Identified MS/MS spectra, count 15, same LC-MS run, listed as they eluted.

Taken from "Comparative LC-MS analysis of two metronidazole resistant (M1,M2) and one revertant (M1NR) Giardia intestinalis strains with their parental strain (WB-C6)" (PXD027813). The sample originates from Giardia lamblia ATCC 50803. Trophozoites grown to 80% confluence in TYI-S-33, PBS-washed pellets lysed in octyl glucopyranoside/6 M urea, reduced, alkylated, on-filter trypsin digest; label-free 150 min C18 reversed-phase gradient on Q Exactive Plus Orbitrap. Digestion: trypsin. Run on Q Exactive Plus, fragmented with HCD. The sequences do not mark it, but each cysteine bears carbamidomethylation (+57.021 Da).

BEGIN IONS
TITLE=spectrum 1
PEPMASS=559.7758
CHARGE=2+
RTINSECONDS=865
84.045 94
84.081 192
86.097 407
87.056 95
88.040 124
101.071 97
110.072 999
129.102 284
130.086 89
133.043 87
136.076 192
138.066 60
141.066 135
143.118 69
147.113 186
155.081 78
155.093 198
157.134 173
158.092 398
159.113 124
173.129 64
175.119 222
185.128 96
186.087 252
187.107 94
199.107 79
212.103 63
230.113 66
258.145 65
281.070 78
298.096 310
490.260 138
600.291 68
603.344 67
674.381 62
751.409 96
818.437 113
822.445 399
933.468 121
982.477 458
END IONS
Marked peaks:
- 84.045: Q-17 immonium
- 84.081: K-17 immonium
- 86.097: L/I immonium
- 87.056: a1
- 88.040: D immonium
- 101.071: Q immonium
- 129.102: y1-18
- 130.086: y1-17
- 147.113: y1
- 158.092: a2
- 186.087: b2
- 258.145: y2-17
- 490.260: y4
- 603.344: y5
- 674.381: y6
- 818.437: y8
- 933.468: y9
Sequence: NADGSAITNQK
Conf.: 0.99
Next best: nothing close
Intensity explained: 40%
Organism: Giardia intestinalis
Residues the ladder does not order: N1-A2, G4-S5, T8-Q10

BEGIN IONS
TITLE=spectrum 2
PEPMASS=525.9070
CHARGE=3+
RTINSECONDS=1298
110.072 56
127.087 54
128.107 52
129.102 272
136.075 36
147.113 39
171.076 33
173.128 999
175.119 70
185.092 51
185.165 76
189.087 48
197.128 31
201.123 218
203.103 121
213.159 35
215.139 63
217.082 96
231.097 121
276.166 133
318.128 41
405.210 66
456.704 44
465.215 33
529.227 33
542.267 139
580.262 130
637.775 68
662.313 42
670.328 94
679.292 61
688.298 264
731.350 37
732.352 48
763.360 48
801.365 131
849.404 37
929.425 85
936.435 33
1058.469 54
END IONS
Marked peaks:
- 110.072: H immonium
- 173.128: a2
- 175.119: y1
- 189.087: int(TD-28)
- 201.123: b2
- 203.103: int(TE-28)
- 217.082: int(TD)
- 231.097: int(TE)
- 276.166: y2
- 318.128: int(TDT)
- 405.210: y3
- 456.704: y7-17(2+)
- 465.215: y7(2+)
- 542.267: y4
- 580.262: y9(2+)
- 637.775: y10(2+)
- 670.328: y5
- 679.292: y11-18(2+)
- 688.298: y11(2+)
- 801.365: y6
- 929.425: y7
- 1058.469: y8
Sequence: TVTDTEQMQHETR
Conf.: 0.99
Next best: nothing close
Intensity explained: 75%
Organism: Giardia intestinalis
Residues the ladder does not order: T1-V2

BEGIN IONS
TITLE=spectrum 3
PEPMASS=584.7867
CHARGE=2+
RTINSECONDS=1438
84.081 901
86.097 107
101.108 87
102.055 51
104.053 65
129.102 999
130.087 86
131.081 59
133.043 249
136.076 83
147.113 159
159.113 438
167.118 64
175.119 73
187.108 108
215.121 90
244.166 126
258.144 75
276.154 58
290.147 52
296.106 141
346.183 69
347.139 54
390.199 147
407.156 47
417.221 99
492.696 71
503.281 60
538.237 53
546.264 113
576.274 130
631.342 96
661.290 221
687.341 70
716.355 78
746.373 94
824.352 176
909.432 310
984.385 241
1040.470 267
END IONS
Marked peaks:
- 84.081: K-17 immonium
- 86.097: L/I immonium
- 101.108: a1
- 102.055: E immonium
- 104.053: M immonium
- 129.102: y1-18
- 130.087: y1-17
- 136.076: Y immonium
- 147.113: y1
- 258.144: y2-18
- 276.154: y2
- 390.199: y3
- 407.156: int(YDQ)
- 503.281: y4
- 538.237: b4
- 576.274: precursor-17(2+)
- 631.342: y5
- 746.373: y6
- 909.432: y7
- 1040.470: y8
Sequence: KMYDQLNEK
Conf.: 0.99
Next best: nothing close
Intensity explained: 60%
Residues the ladder does not order: none
Likely interfering peptide: SVCYDEAGNR (2+, m/z 585.75): y1 175.119, b2 187.108, y3 346.183, b3 347.139, y4 417.221, y5 546.264, y6 661.290, y7 824.352, y8 984.385

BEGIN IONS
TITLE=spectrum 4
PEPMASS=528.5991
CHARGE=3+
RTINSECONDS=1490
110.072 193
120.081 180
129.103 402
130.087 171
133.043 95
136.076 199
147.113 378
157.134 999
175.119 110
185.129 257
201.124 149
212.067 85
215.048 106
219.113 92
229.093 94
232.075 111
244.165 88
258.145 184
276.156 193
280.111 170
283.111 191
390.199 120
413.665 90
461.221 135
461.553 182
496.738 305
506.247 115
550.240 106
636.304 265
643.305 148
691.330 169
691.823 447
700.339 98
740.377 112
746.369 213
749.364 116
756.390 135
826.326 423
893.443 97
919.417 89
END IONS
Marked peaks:
- 110.072: H immonium
- 129.103: y1-18
- 130.087: y1-17
- 136.076: Y immonium
- 147.113: y1
- 157.134: a2
- 185.129: b2
- 258.145: y2-18
- 276.156: y2
- 506.247: y4
- 636.304: y11(2+)
- 643.305: y5
- 691.823: y12-17(2+)
- 700.339: y12(2+)
- 756.390: y6
- 893.443: y7
Sequence: AIQGASYHLHTEEK
Conf.: 0.99
Next best: nothing close
Intensity explained: 55%
Organism: Giardia intestinalis
Residues the ladder does not order: A1-I2, G4-Y7, T11-E12

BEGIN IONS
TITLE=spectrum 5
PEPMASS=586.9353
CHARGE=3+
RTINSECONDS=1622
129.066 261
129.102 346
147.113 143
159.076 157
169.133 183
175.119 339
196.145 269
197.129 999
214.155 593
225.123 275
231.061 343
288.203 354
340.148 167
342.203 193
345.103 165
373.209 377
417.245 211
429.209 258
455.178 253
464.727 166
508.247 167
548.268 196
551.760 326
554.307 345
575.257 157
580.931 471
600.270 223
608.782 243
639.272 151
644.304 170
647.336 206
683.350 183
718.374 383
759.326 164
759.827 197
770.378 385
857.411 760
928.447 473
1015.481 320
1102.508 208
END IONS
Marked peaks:
- 159.076: int(SA)
- 175.119: y1
- 214.155: a2
- 225.123: b2-17
- 231.061: int(DD)
- 288.203: y2
- 340.148: b3-17
- 417.245: y3
- 429.209: y7(2+)
- 455.178: b4-17
- 464.727: y8(2+)
- 508.247: y9(2+)
- 551.760: y10(2+)
- 554.307: y4
- 580.931: precursor-18(3+)
- 600.270: y11-17(2+)
- 608.782: y11(2+)
- 639.272: b6-18
- 644.304: y12(2+)
- 683.350: y5
- 759.326: y14(2+)
- 759.827: y14(2+) iso1
- 770.378: y6
- 857.411: y7
- 928.447: y8
- 1015.481: y9
- 1102.508: y10
Sequence: QIDDANSSASSEHELR
Conf.: 0.99
Next best: nothing close
Intensity explained: 67%
Organism: Giardia intestinalis
Residues the ladder does not order: Q1-I2

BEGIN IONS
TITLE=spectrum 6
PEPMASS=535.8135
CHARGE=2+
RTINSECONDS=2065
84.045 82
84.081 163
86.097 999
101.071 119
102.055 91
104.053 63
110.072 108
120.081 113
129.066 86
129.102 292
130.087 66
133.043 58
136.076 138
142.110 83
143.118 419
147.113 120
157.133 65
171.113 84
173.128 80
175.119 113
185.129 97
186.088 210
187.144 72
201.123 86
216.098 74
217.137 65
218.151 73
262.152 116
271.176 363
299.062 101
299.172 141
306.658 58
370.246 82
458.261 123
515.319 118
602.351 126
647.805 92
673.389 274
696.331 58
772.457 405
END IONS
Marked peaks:
- 84.081: K-17 immonium
- 86.097: L/I immonium
- 101.071: a2
- 129.066: b2
- 129.102: y1-18
- 130.087: y1-17
- 143.118: int(GI-28)
- 147.113: y1
- 171.113: int(GI)
- 186.088: b3
- 201.123: y2-17
- 218.151: y2
- 271.176: a4
- 299.172: b4
- 515.319: y5
- 602.351: y6
- 673.389: y7
- 772.457: y8
Sequence: GAGIVASPTVAK
Conf.: 0.99
Next best: nothing close
Intensity explained: 68%
Organism: Giardia intestinalis
Residues the ladder does not order: G1-A2, P8-V10

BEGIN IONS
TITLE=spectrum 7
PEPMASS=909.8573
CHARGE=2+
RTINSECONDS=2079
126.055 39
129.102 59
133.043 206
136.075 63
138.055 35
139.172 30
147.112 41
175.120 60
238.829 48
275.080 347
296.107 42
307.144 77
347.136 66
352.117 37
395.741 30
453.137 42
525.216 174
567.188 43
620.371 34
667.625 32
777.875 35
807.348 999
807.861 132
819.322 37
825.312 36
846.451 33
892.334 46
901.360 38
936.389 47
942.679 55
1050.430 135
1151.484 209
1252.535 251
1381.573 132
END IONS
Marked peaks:
- 129.102: y1-18
- 133.043: C(cam) immonium
- 136.075: Y immonium
- 147.112: y1
- 275.080: b3
- 307.144: y2
- 347.136: int(QSM)
- 525.216: y4
- 567.188: b5
- 807.348: y7
- 936.389: y8
- 1050.430: y9
- 1151.484: y10
- 1252.535: y11
- 1381.573: y12
Sequence: GGCYETTNEPGQSMCK
Conf.: 0.99
Next best: nothing close
Intensity explained: 77%
Organism: Giardia intestinalis
Residues the ladder does not order: G1-C3, P10-Q12, S13-M14

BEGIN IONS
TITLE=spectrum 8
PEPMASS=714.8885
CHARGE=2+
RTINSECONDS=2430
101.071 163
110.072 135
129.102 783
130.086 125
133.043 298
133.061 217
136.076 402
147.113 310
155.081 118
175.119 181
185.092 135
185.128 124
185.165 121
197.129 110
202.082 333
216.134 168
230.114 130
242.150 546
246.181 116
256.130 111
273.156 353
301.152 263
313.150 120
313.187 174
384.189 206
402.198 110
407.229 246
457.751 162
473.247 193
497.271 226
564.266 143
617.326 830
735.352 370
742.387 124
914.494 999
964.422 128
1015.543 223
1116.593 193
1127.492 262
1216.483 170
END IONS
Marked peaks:
- 101.071: a2
- 129.102: y1-18
- 130.086: y1-17
- 147.113: y1
- 185.128: int(AI)
- 197.129: int(VP)
- 216.134: y2-18
- 242.150: b3
- 313.150: int(PTN)
- 313.187: b4
- 384.189: int(PTNA)
- 402.198: y4-17
- 457.751: y9(2+)
- 497.271: b6-18
- 617.326: y6
- 914.494: y9
- 1015.543: y10
- 1116.593: y11
Sequence: GAIATTPTVPTNASK
Conf.: 0.90
Next best: nothing close
Intensity explained: 55%
Organism: Giardia intestinalis
Residues the ladder does not order: G1-I3, P7-V9, P10-S14

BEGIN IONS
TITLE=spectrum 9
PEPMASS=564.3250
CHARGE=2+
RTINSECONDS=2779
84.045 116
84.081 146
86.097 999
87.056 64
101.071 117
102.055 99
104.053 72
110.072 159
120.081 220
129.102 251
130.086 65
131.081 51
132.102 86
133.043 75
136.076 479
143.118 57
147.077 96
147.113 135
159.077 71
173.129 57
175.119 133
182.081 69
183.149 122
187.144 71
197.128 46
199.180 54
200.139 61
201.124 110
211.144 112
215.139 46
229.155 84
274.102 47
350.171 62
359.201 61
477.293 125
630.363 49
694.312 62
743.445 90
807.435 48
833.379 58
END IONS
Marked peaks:
- 84.045: Q-17 immonium
- 84.081: K-17 immonium
- 86.097: L/I immonium
- 87.056: N immonium
- 101.071: Q immonium
- 129.102: y1-18
- 130.086: y1-17
- 147.077: a2
- 147.113: y1
- 477.293: y8(2+)
- 630.363: y5
- 743.445: y6
Sequence: SSPLINQLQK
Conf.: 0.90
Next best: nothing close
Intensity explained: 46%
Organism: Giardia intestinalis
Residues the ladder does not order: P3-L4, N6-Q9

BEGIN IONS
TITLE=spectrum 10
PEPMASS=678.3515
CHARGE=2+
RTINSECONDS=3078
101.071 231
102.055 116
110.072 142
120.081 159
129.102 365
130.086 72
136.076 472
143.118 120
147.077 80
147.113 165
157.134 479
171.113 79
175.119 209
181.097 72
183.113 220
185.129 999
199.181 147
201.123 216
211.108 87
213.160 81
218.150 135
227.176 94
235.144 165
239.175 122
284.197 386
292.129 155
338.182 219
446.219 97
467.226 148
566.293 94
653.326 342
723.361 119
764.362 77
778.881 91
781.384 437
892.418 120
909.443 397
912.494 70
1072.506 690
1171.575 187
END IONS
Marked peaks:
- 101.071: Q immonium
- 102.055: E immonium
- 136.076: Y immonium
- 157.134: a2
- 175.119: y1
- 185.129: b2
- 213.160: int(LV)
- 284.197: b3
- 292.129: int(YQ)
- 338.182: y2
- 446.219: y7-18(2+)
- 467.226: y3
- 566.293: y4
- 653.326: y5
- 764.362: y6-17
- 781.384: y6
- 892.418: y7-17
- 909.443: y7
- 1072.506: y8
- 1171.575: y9
Sequence: ALVYQQSVEYR
Conf.: 0.99
Next best: nothing close
Intensity explained: 69%
Organism: Giardia intestinalis
Residues the ladder does not order: A1-L2

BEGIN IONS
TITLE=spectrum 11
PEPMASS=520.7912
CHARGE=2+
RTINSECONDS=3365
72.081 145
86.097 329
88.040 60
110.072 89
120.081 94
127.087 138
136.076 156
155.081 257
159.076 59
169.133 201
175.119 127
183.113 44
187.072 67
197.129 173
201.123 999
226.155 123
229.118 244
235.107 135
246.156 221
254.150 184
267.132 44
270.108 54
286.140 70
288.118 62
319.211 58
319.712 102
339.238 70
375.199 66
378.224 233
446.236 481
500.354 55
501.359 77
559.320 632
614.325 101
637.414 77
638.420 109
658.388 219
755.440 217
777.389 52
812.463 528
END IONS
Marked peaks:
- 72.081: V immonium
- 86.097: L/I immonium
- 88.040: a1
- 127.087: int(GP-28)
- 155.081: int(GP)
- 169.133: int(PV-28)
- 175.119: y1
- 197.129: int(PV)
- 201.123: a2
- 229.118: b2
- 246.156: y2
- 254.150: int(GPV)
- 286.140: b3
- 375.199: y3
- 378.224: y7(2+)
- 446.236: y4
- 559.320: y5
- 658.388: y6
- 755.440: y7
- 812.463: y8
Sequence: DLGPVIAEAR
Conf.: 0.99
Next best: nothing close
Intensity explained: 77%
Organism: Giardia intestinalis
Residues the ladder does not order: D1-L2

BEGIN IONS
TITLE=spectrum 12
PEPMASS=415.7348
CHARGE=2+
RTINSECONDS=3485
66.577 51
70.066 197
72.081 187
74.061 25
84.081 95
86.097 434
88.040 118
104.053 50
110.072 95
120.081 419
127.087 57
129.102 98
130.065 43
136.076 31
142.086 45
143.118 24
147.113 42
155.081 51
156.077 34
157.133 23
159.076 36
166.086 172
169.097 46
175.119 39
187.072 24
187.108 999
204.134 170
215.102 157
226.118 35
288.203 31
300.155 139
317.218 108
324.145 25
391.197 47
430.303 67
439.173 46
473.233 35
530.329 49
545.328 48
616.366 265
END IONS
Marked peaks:
- 72.081: V immonium
- 84.081: K-17 immonium
- 86.097: L/I immonium
- 88.040: a1
- 129.102: y1-18
- 147.113: y1
- 159.076: int(AD-28)
- 187.072: int(AD)
- 187.108: a2
- 204.134: y2
- 215.102: b2
- 300.155: int(ADI)
- 317.218: y3
- 430.303: y4
- 545.328: y5
- 616.366: y6
Sequence: DVADILGK
Conf.: 0.99
Next best: nothing close
Intensity explained: 64%
Organism: Giardia intestinalis
Residues the ladder does not order: D1-V2

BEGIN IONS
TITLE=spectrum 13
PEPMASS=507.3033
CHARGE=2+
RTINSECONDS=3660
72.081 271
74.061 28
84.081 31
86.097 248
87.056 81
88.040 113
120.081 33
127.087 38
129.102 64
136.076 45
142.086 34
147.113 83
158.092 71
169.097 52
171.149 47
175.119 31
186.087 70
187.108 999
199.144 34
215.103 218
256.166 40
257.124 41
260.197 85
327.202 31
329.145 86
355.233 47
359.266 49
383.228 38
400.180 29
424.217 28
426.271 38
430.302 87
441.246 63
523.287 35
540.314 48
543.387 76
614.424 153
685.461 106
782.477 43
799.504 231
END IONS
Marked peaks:
- 72.081: V immonium
- 84.081: K-17 immonium
- 86.097: L/I immonium
- 87.056: N immonium
- 88.040: a1
- 129.102: y1-18
- 147.113: y1
- 158.092: int(NA-28)
- 186.087: int(NA)
- 187.108: a2
- 215.103: b2
- 256.166: int(AAI)
- 257.124: int(NAA)
- 260.197: y2
- 327.202: int(AAIA)
- 329.145: b3
- 355.233: int(AIAV)
- 359.266: y3
- 400.180: b4
- 430.302: y4
- 543.387: y5
- 614.424: y6
- 685.461: y7
- 782.477: y8-17
- 799.504: y8
Sequence: DVNAAIAVIK
Conf.: 0.99
Next best: nothing close
Intensity explained: 85%
Organism: Giardia intestinalis
Residues the ladder does not order: D1-V2

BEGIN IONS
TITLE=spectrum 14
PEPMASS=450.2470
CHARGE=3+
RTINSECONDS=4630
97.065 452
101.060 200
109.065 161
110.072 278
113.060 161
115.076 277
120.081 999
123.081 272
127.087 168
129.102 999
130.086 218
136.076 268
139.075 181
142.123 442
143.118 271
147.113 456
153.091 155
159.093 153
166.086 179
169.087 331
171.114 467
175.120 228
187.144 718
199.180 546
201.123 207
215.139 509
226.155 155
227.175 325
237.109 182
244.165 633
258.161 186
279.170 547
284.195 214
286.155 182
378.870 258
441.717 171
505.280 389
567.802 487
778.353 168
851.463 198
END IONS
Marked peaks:
- 110.072: H immonium
- 129.102: y1-18
- 130.086: y1-17
- 147.113: y1
- 159.093: W immonium
- 187.144: a2
- 215.139: b2
- 226.155: y2-18
- 244.165: y2
- 284.195: a3
- 378.870: y9(3+)
- 567.802: y9(2+)
- 778.353: int(PWDHIE)
- 851.463: y7
Sequence: ITPWDHIELPK
Conf.: 0.90
Next best: nothing close
Intensity explained: 41%
Organism: Giardia intestinalis
Residues the ladder does not order: I1-T2, P3-W4, D5-L9

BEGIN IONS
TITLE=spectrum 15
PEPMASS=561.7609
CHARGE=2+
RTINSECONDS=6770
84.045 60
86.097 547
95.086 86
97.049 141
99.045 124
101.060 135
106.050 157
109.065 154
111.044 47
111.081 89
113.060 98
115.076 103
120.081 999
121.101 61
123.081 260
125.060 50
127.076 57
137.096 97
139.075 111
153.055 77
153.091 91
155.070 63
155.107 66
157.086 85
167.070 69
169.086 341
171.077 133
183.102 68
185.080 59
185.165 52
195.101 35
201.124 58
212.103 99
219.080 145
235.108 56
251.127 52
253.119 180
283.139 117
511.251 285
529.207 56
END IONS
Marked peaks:
- 86.097: L/I immonium
- 106.050: y1
- 120.081: F immonium
- 219.080: a2
- 235.108: y2-18
- 253.119: y2
- 283.139: int(PNA)
- 511.251: int(PNALD)
- 529.207: b5
Sequence: DMPNALDIFS
Conf.: 0.90
Next best: nothing close
Intensity explained: 46%
Organism: Giardia intestinalis
Residues the ladder does not order: D1-A5, L6-I8